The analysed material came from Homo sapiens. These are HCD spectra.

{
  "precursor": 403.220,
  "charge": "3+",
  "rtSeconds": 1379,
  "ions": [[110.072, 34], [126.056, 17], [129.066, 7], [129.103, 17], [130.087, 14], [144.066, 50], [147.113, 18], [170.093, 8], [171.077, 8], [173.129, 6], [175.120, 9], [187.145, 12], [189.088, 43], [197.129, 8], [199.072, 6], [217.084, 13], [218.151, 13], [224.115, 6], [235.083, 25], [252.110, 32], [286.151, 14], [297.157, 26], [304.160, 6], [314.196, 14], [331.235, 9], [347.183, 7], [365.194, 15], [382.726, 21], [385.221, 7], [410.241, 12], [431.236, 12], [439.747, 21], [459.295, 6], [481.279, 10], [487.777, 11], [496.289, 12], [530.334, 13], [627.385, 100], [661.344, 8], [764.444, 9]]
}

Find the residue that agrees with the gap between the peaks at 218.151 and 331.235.
The interval measures 113.084 and matches leucine or isoleucine (L/I), residue mass 113.084.

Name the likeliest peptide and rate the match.
DTINHPAQLAK, firm

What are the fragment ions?
147.11 → y1
218.15 → y2
331.24 → y3
459.30 → y4
530.33 → y5
627.39 → y6
314.20 → y6^2+
764.44 → y7
382.73 → y7^2+
439.75 → y8^2+
496.29 → y9^2+
217.08 → b2
129.10 → y1-H2O
130.09 → y1-NH3
431.24 → y8-NH3^2+
487.78 → y9-NH3^2+
199.07 → b2-H2O
189.09 → a2
224.12 → int NH-CO
252.11 → int NH
297.16 → int PAQ
365.19 → int INH
410.24 → int PAQL
481.28 → int PAQLA
110.07 → H immonium